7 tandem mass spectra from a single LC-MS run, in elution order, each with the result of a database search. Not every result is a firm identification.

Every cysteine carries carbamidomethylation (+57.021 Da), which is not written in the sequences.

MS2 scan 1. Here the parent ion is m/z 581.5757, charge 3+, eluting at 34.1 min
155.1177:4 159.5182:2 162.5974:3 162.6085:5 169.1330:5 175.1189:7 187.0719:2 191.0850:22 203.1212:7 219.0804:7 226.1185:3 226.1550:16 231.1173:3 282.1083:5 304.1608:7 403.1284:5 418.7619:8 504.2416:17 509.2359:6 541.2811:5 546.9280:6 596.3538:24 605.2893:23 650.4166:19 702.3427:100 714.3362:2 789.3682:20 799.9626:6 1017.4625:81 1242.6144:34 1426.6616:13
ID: SMS(ph)DPKPMSPTAEER
P(correct): 0.98
Lower-ranked matches: none in contention
Calculated mass: 1741.7052 Da
Precursor mass error: +0.0 ppm
Bond coverage: 9 of 14
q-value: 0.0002
Stretches of unproven order: S1-M2, S3-D4, P5-K6, P7-M8, A12-E13
What each peak is: y1 = 175.1189, y2 = 304.1608, y4 = 504.2416, y5 = 605.2893, y6 = 702.3427, y7 = 789.3682, y9 = 1017.4625, y9²⁺ = 509.2359, y11 = 1242.6144, b2 = 219.0804, y13-H3PO4 = 1426.6616, b4-H3PO4 = 403.1284, a2 = 191.0850, int PK = 226.1550, int PKPMS = 541.2811

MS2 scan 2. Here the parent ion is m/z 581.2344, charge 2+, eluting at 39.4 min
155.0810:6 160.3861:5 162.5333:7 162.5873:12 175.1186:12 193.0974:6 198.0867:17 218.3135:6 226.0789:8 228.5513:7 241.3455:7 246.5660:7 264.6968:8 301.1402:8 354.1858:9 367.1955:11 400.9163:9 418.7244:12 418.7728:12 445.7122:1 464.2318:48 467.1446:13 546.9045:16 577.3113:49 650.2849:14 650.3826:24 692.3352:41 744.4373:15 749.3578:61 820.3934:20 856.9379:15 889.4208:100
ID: SSS(ph)AGDIMASR
P(correct): 0.70
Lower-ranked matches: SS(ph)SAGDIMASR, probability 0.15; S(ph)SSAGDIMASR, probability 0.10
What each peak is (best match): y1 = 175.1186, y4 = 464.2318, y5 = 577.3113, y6 = 692.3352, y7 = 749.3578, y8 = 820.3934, y9-H3PO4 = 889.4208

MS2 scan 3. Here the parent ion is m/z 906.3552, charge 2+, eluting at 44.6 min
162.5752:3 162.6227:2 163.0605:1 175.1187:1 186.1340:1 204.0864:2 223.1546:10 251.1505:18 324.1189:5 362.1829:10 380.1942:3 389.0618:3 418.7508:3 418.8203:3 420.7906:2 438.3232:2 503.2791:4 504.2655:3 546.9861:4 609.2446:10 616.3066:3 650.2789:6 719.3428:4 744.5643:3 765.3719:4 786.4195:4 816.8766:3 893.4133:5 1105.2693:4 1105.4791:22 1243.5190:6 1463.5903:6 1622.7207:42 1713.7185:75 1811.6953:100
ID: HLECS(ph)PDSSSEWAAR
P(correct): 0.99
Lower-ranked matches: none in contention
Calculated mass: 1810.6982 Da
Precursor mass error: -1.3 ppm
Bond coverage: 7 of 14
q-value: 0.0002
Stretches of unproven order: H1-L2, C4-S5, P6-D7, S10-E11, W12-A14
What each peak is: y1 = 175.1187, y4 = 503.2791, y6 = 719.3428, y8 = 893.4133, y10 = 1105.4791, b2 = 251.1505, b3 = 380.1942, y13-H3PO4 = 1463.5903, b3-H2O = 362.1829, b5-H3PO4 = 609.2446, a2 = 223.1546

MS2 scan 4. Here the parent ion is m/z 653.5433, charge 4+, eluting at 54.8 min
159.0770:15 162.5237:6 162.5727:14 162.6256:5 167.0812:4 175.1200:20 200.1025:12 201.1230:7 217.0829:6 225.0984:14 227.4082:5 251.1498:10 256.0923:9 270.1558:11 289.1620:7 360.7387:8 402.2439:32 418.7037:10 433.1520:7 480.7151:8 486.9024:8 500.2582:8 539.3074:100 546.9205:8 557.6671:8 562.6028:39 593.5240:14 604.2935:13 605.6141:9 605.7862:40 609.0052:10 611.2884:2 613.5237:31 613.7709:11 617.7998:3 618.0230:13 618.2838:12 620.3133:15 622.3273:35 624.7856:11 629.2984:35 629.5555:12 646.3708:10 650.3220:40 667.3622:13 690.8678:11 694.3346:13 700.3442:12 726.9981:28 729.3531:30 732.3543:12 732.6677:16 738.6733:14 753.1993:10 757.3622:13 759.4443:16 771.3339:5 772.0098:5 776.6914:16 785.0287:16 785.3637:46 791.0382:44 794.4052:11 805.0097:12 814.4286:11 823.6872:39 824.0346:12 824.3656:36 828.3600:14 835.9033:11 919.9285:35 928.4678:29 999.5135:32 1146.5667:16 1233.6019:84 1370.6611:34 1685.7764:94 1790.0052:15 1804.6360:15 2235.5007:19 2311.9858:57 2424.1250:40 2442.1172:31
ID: AAGTDGGKTS(ph)PMSHSFANFQHLNR
P(correct): 0.80
Lower-ranked matches: AAGTDGGKT(ph)SPMSHSFANFQHLNR, probability 0.10; AAGT(ph)DGGKTSPMSHSFANFQHLNR, probability 0.10
What each peak is (best match): y1 = 175.1200, y2 = 289.1620, y3 = 402.2439, y4 = 539.3074, y4²⁺ = 270.1558, y5 = 667.3622, y6 = 814.4286, y7 = 928.4678, y8 = 999.5135, y8²⁺ = 500.2582, y9 = 1146.5667, y10 = 1233.6019, y11 = 1370.6611, y12²⁺ = 729.3531, y14 = 1685.7764, y14³⁺ = 562.6028, y19³⁺ = 732.6677, y22³⁺ = 823.6872, y22⁴⁺ = 618.0230, b3 = 200.1025, y23-H3PO4 = 2442.1172

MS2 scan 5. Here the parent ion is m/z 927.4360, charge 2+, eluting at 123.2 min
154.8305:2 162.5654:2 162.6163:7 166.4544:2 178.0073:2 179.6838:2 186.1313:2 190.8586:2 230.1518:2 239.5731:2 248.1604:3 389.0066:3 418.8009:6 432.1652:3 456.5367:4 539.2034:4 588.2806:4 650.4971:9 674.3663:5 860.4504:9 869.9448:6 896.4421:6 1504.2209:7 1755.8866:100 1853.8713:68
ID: VRS(ph)LDLDDWPSELTK
P(correct): 0.60
Lower-ranked matches: none in contention
What each peak is: y2 = 248.1604, y6 = 674.3663, y7 = 860.4504, y2-H2O = 230.1518, b8-H3PO4 = 896.4421, precursor = 1853.8713

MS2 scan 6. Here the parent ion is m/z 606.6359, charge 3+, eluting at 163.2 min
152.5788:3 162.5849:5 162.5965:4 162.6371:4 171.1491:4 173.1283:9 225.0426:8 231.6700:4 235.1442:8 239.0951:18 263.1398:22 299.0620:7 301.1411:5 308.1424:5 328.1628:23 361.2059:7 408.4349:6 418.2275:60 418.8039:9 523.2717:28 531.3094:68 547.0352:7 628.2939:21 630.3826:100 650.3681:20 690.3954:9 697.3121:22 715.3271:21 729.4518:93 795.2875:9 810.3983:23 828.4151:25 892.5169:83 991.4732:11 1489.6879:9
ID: S(ph)LSTAGESLYVVLGVDK
P(correct): 0.70
Lower-ranked matches: SLS(ph)TAGESLYVVLGVDK, probability 0.15; SLST(ph)AGESLYVVLGVDK, probability 0.10
What each peak is (best match): y3 = 361.2059, y4 = 418.2275, y5 = 531.3094, y6 = 630.3826, y7 = 729.4518, y8 = 892.5169, b7-H3PO4 = 628.2939, b8-H3PO4 = 715.3271, b8-H2O = 795.2875, b9-H3PO4 = 828.4151, b10-H3PO4 = 991.4732, int YV-CO = 235.1442, int YV = 263.1398

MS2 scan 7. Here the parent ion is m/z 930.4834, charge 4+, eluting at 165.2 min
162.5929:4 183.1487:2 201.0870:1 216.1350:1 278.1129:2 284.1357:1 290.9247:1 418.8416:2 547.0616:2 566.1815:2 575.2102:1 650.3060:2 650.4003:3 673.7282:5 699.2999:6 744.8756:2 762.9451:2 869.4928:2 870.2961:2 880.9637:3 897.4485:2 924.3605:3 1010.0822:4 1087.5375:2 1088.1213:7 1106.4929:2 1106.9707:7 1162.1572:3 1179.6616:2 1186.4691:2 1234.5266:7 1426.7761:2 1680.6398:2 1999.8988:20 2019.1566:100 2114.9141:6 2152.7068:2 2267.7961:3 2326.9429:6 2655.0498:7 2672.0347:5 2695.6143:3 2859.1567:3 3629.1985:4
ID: (pyro)-QS(ph)SLSKPLESNYFGVPLANVVSPERPIPLFIEK
P(correct): 0.20
Lower-ranked matches: (pyro)-QSSLS(ph)KPLESNYFGVPLANVVSPERPIPLFIEK, probability 0.15; (pyro)-QSS(ph)LSKPLESNYFGVPLANVVSPERPIPLFIEK, probability 0.15
What each peak is (best match): y13²⁺ = 762.9451, y15²⁺ = 869.4928, y18 = 2019.1566, y18²⁺ = 1010.0822, y18³⁺ = 673.7282, y20²⁺ = 1088.1213, b5 = 566.1815, b11 = 1234.5266, b12²⁺ = 699.2999, b12-H3PO4²⁺ = 650.3060, int SK = 216.1350, int NY = 278.1129

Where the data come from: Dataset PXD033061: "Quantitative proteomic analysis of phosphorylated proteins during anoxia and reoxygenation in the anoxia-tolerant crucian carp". Derived from Carassius carassius. Recorded for this sample: material: brain; extract: phosphopeptides (TiO2 enrichment). Digestion enzyme: trypsin. Measurements were performed with Q Exactive as the instrument.